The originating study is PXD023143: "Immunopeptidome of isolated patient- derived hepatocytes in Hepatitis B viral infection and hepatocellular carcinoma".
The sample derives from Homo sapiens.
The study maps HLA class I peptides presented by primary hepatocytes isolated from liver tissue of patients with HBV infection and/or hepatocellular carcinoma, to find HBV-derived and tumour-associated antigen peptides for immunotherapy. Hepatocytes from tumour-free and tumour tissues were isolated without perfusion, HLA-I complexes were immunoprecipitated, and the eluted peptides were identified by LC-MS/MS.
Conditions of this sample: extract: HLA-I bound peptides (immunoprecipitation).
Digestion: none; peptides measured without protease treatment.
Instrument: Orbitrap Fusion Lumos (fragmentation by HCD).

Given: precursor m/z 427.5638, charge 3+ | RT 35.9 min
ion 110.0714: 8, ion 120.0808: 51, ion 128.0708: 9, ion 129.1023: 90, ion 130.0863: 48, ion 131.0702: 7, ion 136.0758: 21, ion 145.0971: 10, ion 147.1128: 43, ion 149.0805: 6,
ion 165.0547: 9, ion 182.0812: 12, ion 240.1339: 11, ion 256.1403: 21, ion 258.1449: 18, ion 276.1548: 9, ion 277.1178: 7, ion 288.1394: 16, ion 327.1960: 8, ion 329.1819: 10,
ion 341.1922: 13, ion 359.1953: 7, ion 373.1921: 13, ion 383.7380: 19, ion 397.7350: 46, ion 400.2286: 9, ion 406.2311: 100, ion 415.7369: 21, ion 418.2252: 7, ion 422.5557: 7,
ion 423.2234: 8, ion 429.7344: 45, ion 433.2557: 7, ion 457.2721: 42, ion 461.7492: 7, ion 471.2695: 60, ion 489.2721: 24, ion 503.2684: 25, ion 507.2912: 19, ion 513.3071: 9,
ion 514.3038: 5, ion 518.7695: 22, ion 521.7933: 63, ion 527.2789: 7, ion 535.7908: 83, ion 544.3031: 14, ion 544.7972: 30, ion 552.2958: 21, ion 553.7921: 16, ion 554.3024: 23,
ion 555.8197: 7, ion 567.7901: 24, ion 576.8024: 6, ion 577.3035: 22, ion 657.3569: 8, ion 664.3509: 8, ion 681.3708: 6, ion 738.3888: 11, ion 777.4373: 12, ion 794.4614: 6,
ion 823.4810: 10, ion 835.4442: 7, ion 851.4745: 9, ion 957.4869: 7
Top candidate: RM[+15.9949]RDAVLFEK (99%)
Mods: oxidation on M2; Monoisotopic mass: 1279.6707 Da; Precursor error: -0.9 ppm; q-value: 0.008; Protein: Plasminogen-like protein B (PLGLB1, Q02325); Residues: 87-96; Organism: Homo sapiens; Observed mass: 1279.670 Da
Peak labels: [(147.1128, "y1 +K"), (276.1548, "y2 +E"), (423.2234, "y3 +F"), (489.2721, "y8(2+)"), (288.1394, "b4(2+)"), (373.1921, "b6(2+) +AV"), (429.7344, "b7(2+) +L"), (503.2684, "b8(2+) +F"), (567.7901, "b9(2+) +E"), (129.1023, "y1-18"), (130.0863, "y1-17"), (258.1449, "y2-18"), (553.7921, "y9-18(2+)"), (794.4614, "b7-64"), (406.2311, "prec-64(3+)"), (120.0808, "imm(F)")]